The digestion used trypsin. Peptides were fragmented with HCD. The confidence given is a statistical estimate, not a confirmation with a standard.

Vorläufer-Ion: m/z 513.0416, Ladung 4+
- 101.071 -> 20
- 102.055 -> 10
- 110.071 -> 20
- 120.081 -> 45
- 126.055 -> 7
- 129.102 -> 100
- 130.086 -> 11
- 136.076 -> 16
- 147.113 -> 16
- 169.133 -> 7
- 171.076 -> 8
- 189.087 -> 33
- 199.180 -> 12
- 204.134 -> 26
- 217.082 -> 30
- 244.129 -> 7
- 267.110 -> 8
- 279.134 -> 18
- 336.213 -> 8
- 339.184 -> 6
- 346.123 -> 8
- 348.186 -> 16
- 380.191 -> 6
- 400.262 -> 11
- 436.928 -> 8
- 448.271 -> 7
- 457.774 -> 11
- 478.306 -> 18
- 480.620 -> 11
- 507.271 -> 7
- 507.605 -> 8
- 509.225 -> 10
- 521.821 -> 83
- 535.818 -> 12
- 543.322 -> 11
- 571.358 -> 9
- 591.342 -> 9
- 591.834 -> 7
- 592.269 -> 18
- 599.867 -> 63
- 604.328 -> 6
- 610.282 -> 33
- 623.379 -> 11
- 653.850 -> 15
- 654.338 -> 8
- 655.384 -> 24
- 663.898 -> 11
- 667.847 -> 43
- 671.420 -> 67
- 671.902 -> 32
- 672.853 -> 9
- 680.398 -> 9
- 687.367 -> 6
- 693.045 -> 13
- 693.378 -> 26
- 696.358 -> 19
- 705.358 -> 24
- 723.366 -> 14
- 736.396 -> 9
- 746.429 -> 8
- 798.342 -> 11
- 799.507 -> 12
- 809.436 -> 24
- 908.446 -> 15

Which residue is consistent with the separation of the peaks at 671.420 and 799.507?
A gap of 128.087 fits lysine (K), residue mass 128.095.

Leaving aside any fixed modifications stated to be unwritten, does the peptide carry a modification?
Nope.

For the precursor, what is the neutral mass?
From (m/z − 1.00728) × 4 we get 2048.137 Da.

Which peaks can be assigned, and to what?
{"y1-H2O": 129.102, "y10++": 521.821, "y6": 671.420, "y12++": 599.867, "b5": 610.282, "y13-NH3++": 655.384, "b6-H2O": 705.358, "immonium Q": 101.071, "immonium H": 110.071, "y9++": 478.306, "b5-H2O": 592.269, "y1": 147.113, "b8": 908.446, "b6": 723.366, "y7": 799.507, "y13++": 663.898, "y1-NH3": 130.086, "y7++": 400.262, "immonium E": 102.055, "y11++": 571.358, "y6++": 336.213, "internal EH": 267.110, "internal GVS": 244.129, "b3": 380.191}

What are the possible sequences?
LEHETIQGVSGVKPTGLRK (99%)

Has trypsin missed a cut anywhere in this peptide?
1 skipped, after R18.

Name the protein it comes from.
Unconventional myosin-Va (MYO5A, Q9Y4I1), residues 1630 to 1648.

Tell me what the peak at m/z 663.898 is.
Peak m/z 663.898 -> y13++: the last 13 residues (QGVSGVKPTGLRK), charge 2+.